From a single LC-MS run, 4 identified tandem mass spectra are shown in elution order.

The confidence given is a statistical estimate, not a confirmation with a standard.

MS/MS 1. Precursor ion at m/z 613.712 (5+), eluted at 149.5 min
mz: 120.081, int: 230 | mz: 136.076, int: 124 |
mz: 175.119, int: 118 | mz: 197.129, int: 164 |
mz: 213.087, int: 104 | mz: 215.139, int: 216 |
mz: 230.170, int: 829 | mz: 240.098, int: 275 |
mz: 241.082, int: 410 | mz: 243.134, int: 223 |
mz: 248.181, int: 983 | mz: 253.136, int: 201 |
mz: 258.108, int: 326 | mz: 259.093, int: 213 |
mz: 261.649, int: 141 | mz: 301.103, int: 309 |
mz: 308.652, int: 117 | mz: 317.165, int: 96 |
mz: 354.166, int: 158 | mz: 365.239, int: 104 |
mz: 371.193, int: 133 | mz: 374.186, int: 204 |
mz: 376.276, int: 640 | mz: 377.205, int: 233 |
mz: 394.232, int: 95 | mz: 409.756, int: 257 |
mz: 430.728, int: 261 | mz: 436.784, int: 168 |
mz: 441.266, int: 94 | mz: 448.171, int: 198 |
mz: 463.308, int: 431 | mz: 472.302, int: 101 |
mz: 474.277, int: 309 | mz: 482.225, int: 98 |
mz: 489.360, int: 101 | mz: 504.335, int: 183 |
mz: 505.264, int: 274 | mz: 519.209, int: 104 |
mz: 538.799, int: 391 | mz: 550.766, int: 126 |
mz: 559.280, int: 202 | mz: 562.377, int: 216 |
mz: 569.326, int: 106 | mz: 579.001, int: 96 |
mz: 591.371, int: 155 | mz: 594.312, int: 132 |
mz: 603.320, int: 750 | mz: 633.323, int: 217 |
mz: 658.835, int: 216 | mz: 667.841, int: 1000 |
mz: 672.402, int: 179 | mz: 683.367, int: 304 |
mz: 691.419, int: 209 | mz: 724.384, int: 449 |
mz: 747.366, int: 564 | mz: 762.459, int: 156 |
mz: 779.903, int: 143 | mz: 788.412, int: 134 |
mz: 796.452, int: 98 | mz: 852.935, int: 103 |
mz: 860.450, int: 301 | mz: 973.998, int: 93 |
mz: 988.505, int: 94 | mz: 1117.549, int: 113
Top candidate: [TMT6plex]-M[Oxidation]QQNIQELEEQLEEEESARQK[TMT6plex] via the M+1 peak
Est. probability: 99%
Other possibilities: none
Formula: C121[13C]8H213N33[15N]2O48S
Intensity explained: 62%
Measured neutral mass: 3063.524 Da (M+1 peak)
Peak labels:
mz: 120.081, int: 230 (unknown) | mz: 136.076, int: 124 (unknown) |
mz: 175.119, int: 118 (unknown) | mz: 197.129, int: 164 (unknown) |
mz: 213.087, int: 104 (unknown) | mz: 215.139, int: 216 (internal EL-CO) |
mz: 230.170, int: 829 (whole tag) | mz: 240.098, int: 275 (internal QE-H2O) |
mz: 241.082, int: 410 (internal EE-H2O) | mz: 243.134, int: 223 (internal EL) |
mz: 248.181, int: 983 (unknown) | mz: 253.136, int: 201 (unknown) |
mz: 258.108, int: 326 (internal QE) | mz: 259.093, int: 213 (internal EE) |
mz: 261.649, int: 141 (unknown) | mz: 301.103, int: 309 (unknown) |
mz: 308.652, int: 117 (unknown) | mz: 317.165, int: 96 (unknown) |
mz: 354.166, int: 158 (unknown) | mz: 365.239, int: 104 (unknown) |
mz: 371.193, int: 133 (internal IQE) | mz: 374.186, int: 204 (unknown) |
mz: 376.276, int: 640 (y1) | mz: 377.205, int: 233 (b1) |
mz: 394.232, int: 95 (unknown) | mz: 409.756, int: 257 (y5++) |
mz: 430.728, int: 261 (unknown) | mz: 436.784, int: 168 (unknown) |
mz: 441.266, int: 94 (b2-CH4SO) | mz: 448.171, int: 198 (unknown) |
mz: 463.308, int: 431 (unknown) | mz: 472.302, int: 101 (unknown) |
mz: 474.277, int: 309 (y6++) | mz: 482.225, int: 98 (unknown) |
mz: 489.360, int: 101 (unknown) | mz: 504.335, int: 183 (y2) |
mz: 505.264, int: 274 (b2) | mz: 519.209, int: 104 (unknown) |
mz: 538.799, int: 391 (y7++) | mz: 550.766, int: 126 (unknown) |
mz: 559.280, int: 202 (unknown) | mz: 562.377, int: 216 (unknown) |
mz: 569.326, int: 106 (b3-CH4SO) | mz: 579.001, int: 96 (unknown) |
mz: 591.371, int: 155 (unknown) | mz: 594.312, int: 132 (y8-H2O++) |
mz: 603.320, int: 750 (y8++) | mz: 633.323, int: 217 (b3) |
mz: 658.835, int: 216 (y9-H2O++) | mz: 667.841, int: 1000 (y9++) |
mz: 672.402, int: 179 (unknown) | mz: 683.367, int: 304 (b4-CH4SO) |
mz: 691.419, int: 209 (unknown) | mz: 724.384, int: 449 (y10++) |
mz: 747.366, int: 564 (b4) | mz: 762.459, int: 156 (unknown) |
mz: 779.903, int: 143 (y11-NH3++) | mz: 788.412, int: 134 (y11++) |
mz: 796.452, int: 98 (b5-CH4SO) | mz: 852.935, int: 103 (y12++) |
mz: 860.450, int: 301 (b5) | mz: 973.998, int: 93 (y14++) |
mz: 988.505, int: 94 (b6) | mz: 1117.549, int: 113 (b7)

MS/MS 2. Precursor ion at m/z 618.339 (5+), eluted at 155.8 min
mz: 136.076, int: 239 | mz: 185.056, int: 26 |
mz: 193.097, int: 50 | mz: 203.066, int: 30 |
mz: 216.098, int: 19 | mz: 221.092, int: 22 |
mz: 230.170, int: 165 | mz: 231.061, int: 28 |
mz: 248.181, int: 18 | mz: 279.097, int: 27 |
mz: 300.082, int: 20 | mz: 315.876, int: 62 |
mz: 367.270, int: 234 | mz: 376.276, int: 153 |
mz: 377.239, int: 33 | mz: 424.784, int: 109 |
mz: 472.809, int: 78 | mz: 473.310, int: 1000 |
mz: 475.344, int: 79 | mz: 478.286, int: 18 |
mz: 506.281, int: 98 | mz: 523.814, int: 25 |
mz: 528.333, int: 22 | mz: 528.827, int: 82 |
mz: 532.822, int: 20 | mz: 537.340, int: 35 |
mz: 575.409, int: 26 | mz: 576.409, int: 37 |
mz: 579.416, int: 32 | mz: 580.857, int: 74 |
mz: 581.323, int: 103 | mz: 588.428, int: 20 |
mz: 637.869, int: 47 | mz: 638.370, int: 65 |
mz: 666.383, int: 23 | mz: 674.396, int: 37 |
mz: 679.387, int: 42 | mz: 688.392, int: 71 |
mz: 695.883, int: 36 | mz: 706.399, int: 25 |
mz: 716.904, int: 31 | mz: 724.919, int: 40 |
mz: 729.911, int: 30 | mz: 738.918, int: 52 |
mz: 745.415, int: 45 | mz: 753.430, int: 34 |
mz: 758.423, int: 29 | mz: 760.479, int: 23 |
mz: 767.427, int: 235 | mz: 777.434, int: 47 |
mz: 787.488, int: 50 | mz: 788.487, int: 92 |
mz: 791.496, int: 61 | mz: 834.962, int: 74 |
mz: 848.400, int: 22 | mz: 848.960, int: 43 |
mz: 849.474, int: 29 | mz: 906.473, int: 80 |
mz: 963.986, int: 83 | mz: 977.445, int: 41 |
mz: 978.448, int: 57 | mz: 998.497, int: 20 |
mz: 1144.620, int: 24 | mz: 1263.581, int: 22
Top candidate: [TMT6plex]-FEISAIRDLTTGYDDSQPDK[TMT6plex]K[TMT6plex] via the M+1 peak
Est. probability: 99%
Other possibilities: none
Formula: C128[13C]12H223N30[15N]3O44
Intensity explained: 78%
Measured neutral mass: 3086.659 Da (M+1 peak)
Peak labels:
mz: 136.076, int: 239 (Imm-Y) | mz: 185.056, int: 26 (internal DS-H2O) |
mz: 193.097, int: 50 (internal GY-CO) | mz: 203.066, int: 30 (internal DS) |
mz: 216.098, int: 19 (internal SQ) | mz: 221.092, int: 22 (internal GY) |
mz: 230.170, int: 165 (whole tag) | mz: 231.061, int: 28 (internal DD) |
mz: 248.181, int: 18 (unknown) | mz: 279.097, int: 27 (internal YD) |
mz: 300.082, int: 20 (unknown) | mz: 315.876, int: 62 (y4+++) |
mz: 367.270, int: 234 (y2++) | mz: 376.276, int: 153 (y1) |
mz: 377.239, int: 33 (b1) | mz: 424.784, int: 109 (y3++) |
mz: 472.809, int: 78 (unknown) | mz: 473.310, int: 1000 (y4++) |
mz: 475.344, int: 79 (unknown) | mz: 478.286, int: 18 (a2) |
mz: 506.281, int: 98 (b2) | mz: 523.814, int: 25 (b7++) |
mz: 528.333, int: 22 (y5-H2O++) | mz: 528.827, int: 82 (y5-NH3++) |
mz: 532.822, int: 20 (unknown) | mz: 537.340, int: 35 (y5++) |
mz: 575.409, int: 26 (unknown) | mz: 576.409, int: 37 (unknown) |
mz: 579.416, int: 32 (unknown) | mz: 580.857, int: 74 (y6++) |
mz: 581.323, int: 103 (b8++) | mz: 588.428, int: 20 (unknown) |
mz: 637.869, int: 47 (b9++) | mz: 638.370, int: 65 (y7++) |
mz: 666.383, int: 23 (unknown) | mz: 674.396, int: 37 (unknown) |
mz: 679.387, int: 42 (b10-H2O++) | mz: 688.392, int: 71 (b10++) |
mz: 695.883, int: 36 (y8++) | mz: 706.399, int: 25 (b4) |
mz: 716.904, int: 31 (unknown) | mz: 724.919, int: 40 (unknown) |
mz: 729.911, int: 30 (b11-H2O++) | mz: 738.918, int: 52 (b11++) |
mz: 745.415, int: 45 (unknown) | mz: 753.430, int: 34 (unknown) |
mz: 758.423, int: 29 (b12-H2O++) | mz: 760.479, int: 23 (unknown) |
mz: 767.427, int: 235 (b12++) | mz: 777.434, int: 47 (b5) |
mz: 787.488, int: 50 (unknown) | mz: 788.487, int: 92 (unknown) |
mz: 791.496, int: 61 (unknown) | mz: 834.962, int: 74 (unknown) |
mz: 848.400, int: 22 (unknown) | mz: 848.960, int: 43 (b13++) |
mz: 849.474, int: 29 (unknown) | mz: 906.473, int: 80 (b14++) |
mz: 963.986, int: 83 (b15++) | mz: 977.445, int: 41 (unknown) |
mz: 978.448, int: 57 (unknown) | mz: 998.497, int: 20 (b16-H2O++) |
mz: 1144.620, int: 24 (b8-NH3) | mz: 1263.581, int: 22 (unknown)

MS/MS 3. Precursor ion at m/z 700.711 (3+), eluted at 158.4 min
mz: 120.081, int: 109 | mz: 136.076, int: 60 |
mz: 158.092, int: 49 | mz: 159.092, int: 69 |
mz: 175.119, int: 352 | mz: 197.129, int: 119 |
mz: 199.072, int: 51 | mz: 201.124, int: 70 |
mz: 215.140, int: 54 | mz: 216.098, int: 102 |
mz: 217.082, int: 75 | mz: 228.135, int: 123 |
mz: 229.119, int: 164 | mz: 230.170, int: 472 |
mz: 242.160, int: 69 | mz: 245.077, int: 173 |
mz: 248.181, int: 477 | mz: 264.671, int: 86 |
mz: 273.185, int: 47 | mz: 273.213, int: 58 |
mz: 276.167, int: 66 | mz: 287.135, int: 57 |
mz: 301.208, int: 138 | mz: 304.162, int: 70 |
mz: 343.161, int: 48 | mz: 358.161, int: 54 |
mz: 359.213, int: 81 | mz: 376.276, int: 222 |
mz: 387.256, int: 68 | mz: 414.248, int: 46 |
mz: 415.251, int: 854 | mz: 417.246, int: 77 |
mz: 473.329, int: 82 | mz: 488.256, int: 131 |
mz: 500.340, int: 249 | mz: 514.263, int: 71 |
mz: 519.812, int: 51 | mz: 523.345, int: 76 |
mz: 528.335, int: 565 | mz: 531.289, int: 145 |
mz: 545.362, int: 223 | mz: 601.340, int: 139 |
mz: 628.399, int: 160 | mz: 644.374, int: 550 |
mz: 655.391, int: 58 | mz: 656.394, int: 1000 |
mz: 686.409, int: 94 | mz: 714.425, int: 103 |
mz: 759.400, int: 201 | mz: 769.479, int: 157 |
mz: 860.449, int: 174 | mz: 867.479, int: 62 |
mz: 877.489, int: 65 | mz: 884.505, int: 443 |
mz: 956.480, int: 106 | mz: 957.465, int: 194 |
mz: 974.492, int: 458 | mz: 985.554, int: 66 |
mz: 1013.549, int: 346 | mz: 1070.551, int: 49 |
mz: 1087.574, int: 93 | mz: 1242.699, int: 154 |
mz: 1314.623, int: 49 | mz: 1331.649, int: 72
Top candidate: [TMT6plex]-ANLQIDQ[Deamidated]INTDLNLER
Est. probability: 99%
Other possibilities: none
Formula: C86[13C]4H151N24[15N]O32
Intensity explained: 76%
Measured neutral mass: 2099.111 Da
Peak labels:
mz: 120.081, int: 109 (unknown) | mz: 136.076, int: 60 (unknown) |
mz: 158.092, int: 49 (y1-NH3) | mz: 159.092, int: 69 (unknown) |
mz: 175.119, int: 352 (y1) | mz: 197.129, int: 119 (unknown) |
mz: 199.072, int: 51 (internal TD-H2O) | mz: 201.124, int: 70 (internal ID-CO) |
mz: 215.140, int: 54 (unknown) | mz: 216.098, int: 102 (internal NT) |
mz: 217.082, int: 75 (internal TD) | mz: 228.135, int: 123 (internal NL) |
mz: 229.119, int: 164 (internal ID) | mz: 230.170, int: 472 (whole tag) |
mz: 242.160, int: 69 (unknown) | mz: 245.077, int: 173 (internal DQ[Deamidated]) |
mz: 248.181, int: 477 (unknown) | mz: 264.671, int: 86 (unknown) |
mz: 273.185, int: 47 (unknown) | mz: 273.213, int: 58 (a1) |
mz: 276.167, int: 66 (unknown) | mz: 287.135, int: 57 (y2-NH3) |
mz: 301.208, int: 138 (b1) | mz: 304.162, int: 70 (y2) |
mz: 343.161, int: 48 (internal DLN) | mz: 358.161, int: 54 (internal IDQ[Deamidated]) |
mz: 359.213, int: 81 (unknown) | mz: 376.276, int: 222 (unknown) |
mz: 387.256, int: 68 (a2) | mz: 414.248, int: 46 (unknown) |
mz: 415.251, int: 854 (b2) | mz: 417.246, int: 77 (y3) |
mz: 473.329, int: 82 (unknown) | mz: 488.256, int: 131 (unknown) |
mz: 500.340, int: 249 (a3) | mz: 514.263, int: 71 (y4-NH3) |
mz: 519.812, int: 51 (unknown) | mz: 523.345, int: 76 (unknown) |
mz: 528.335, int: 565 (b3) | mz: 531.289, int: 145 (y4) |
mz: 545.362, int: 223 (unknown) | mz: 601.340, int: 139 (unknown) |
mz: 628.399, int: 160 (a4) | mz: 644.374, int: 550 (y5) |
mz: 655.391, int: 58 (unknown) | mz: 656.394, int: 1000 (b4) |
mz: 686.409, int: 94 (unknown) | mz: 714.425, int: 103 (unknown) |
mz: 759.400, int: 201 (y6) | mz: 769.479, int: 157 (b5) |
mz: 860.449, int: 174 (y7) | mz: 867.479, int: 62 (b6-NH3) |
mz: 877.489, int: 65 (unknown) | mz: 884.505, int: 443 (b6) |
mz: 956.480, int: 106 (y8-H2O) | mz: 957.465, int: 194 (y8-NH3) |
mz: 974.492, int: 458 (y8) | mz: 985.554, int: 66 (a7) |
mz: 1013.549, int: 346 (b7) | mz: 1070.551, int: 49 (y9-NH3) |
mz: 1087.574, int: 93 (y9) | mz: 1242.699, int: 154 (unknown) |
mz: 1314.623, int: 49 (y11-NH3) | mz: 1331.649, int: 72 (y11)

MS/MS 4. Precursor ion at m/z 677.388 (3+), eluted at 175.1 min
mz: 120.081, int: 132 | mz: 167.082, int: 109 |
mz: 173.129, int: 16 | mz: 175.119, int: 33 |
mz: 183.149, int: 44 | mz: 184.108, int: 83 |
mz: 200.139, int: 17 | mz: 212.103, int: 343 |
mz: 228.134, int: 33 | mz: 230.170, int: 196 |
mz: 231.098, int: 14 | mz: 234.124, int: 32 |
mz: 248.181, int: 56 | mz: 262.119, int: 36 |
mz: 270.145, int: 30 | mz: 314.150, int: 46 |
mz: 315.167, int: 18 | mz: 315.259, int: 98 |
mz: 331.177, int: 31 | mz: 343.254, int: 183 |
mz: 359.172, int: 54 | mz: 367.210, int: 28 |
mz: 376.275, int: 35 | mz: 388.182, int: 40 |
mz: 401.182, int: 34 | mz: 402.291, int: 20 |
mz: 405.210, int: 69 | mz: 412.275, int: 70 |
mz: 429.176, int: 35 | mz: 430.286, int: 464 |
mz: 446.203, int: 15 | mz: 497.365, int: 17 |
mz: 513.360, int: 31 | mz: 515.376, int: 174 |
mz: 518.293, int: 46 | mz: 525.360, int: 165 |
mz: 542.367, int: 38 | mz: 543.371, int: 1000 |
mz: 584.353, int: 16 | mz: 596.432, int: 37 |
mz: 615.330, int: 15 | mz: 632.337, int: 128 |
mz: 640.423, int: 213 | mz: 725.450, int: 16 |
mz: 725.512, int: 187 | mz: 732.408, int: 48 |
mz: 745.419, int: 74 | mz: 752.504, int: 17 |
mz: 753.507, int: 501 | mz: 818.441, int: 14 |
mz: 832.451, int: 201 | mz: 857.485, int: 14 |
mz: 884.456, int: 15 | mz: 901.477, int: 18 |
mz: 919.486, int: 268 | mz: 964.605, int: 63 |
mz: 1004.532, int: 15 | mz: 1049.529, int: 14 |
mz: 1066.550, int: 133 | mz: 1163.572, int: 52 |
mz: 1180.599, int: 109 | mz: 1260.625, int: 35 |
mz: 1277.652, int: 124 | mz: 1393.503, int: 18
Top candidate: [TMT6plex]-ISLPLPNFSSLNLRET
Est. probability: 99%
Other possibilities: none
Formula: C89[13C]4H153N22[15N]O27
Intensity explained: 87%
Measured neutral mass: 2029.142 Da
Peak labels:
mz: 120.081, int: 132 (Imm-F) | mz: 167.082, int: 109 (unknown) |
mz: 173.129, int: 16 (unknown) | mz: 175.119, int: 33 (unknown) |
mz: 183.149, int: 44 (unknown) | mz: 184.108, int: 83 (internal PN-CO) |
mz: 200.139, int: 17 (internal LN-CO) | mz: 212.103, int: 343 (internal PN) |
mz: 228.134, int: 33 (internal LN) | mz: 230.170, int: 196 (whole tag) |
mz: 231.098, int: 14 (y2-H2O) | mz: 234.124, int: 32 (internal NF-CO) |
mz: 248.181, int: 56 (unknown) | mz: 262.119, int: 36 (internal NF) |
mz: 270.145, int: 30 (unknown) | mz: 314.150, int: 46 (unknown) |
mz: 315.167, int: 18 (internal SLN) | mz: 315.259, int: 98 (a1) |
mz: 331.177, int: 31 (unknown) | mz: 343.254, int: 183 (b1) |
mz: 359.172, int: 54 (internal PNF) | mz: 367.210, int: 28 (unknown) |
mz: 376.275, int: 35 (unknown) | mz: 388.182, int: 40 (y3-NH3) |
mz: 401.182, int: 34 (unknown) | mz: 402.291, int: 20 (a2) |
mz: 405.210, int: 69 (y3) | mz: 412.275, int: 70 (b2-H2O) |
mz: 429.176, int: 35 (unknown) | mz: 430.286, int: 464 (b2) |
mz: 446.203, int: 15 (internal PNFS) | mz: 497.365, int: 17 (unknown) |
mz: 513.360, int: 31 (unknown) | mz: 515.376, int: 174 (a3) |
mz: 518.293, int: 46 (y4) | mz: 525.360, int: 165 (b3-H2O) |
mz: 542.367, int: 38 (unknown) | mz: 543.371, int: 1000 (b3) |
mz: 584.353, int: 16 (unknown) | mz: 596.432, int: 37 (unknown) |
mz: 615.330, int: 15 (unknown) | mz: 632.337, int: 128 (y5) |
mz: 640.423, int: 213 (b4) | mz: 725.450, int: 16 (unknown) |
mz: 725.512, int: 187 (a5) | mz: 732.408, int: 48 (unknown) |
mz: 745.419, int: 74 (y6) | mz: 752.504, int: 17 (unknown) |
mz: 753.507, int: 501 (b5) | mz: 818.441, int: 14 (unknown) |
mz: 832.451, int: 201 (y7) | mz: 857.485, int: 14 (unknown) |
mz: 884.456, int: 15 (unknown) | mz: 901.477, int: 18 (y8-H2O) |
mz: 919.486, int: 268 (y8) | mz: 964.605, int: 63 (b7) |
mz: 1004.532, int: 15 (unknown) | mz: 1049.529, int: 14 (y9-NH3) |
mz: 1066.550, int: 133 (y9) | mz: 1163.572, int: 52 (y10-NH3) |
mz: 1180.599, int: 109 (y10) | mz: 1260.625, int: 35 (y11-NH3) |
mz: 1277.652, int: 124 (y11) | mz: 1393.503, int: 18 (unknown)

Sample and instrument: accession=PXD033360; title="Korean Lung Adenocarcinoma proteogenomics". This one is from Homo sapiens. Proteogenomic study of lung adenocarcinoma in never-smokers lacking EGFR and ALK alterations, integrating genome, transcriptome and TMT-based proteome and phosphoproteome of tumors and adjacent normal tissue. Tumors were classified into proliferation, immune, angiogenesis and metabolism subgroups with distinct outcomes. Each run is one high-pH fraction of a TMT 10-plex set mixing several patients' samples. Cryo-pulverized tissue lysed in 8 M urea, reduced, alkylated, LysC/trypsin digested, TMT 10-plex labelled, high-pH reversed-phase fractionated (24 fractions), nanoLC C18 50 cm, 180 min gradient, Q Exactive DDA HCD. The sample: material: lung tissue; clinical group: never-smoker lung adenocarcinoma without EGFR or ALK alteration; extract: tryptic peptides, high-pH reversed-phase fraction, global proteome; fraction: 1. The protein sample was treated with trypsin for digestion. The instrument in this experiment was Q Exactive; ions were fragmented by HCD.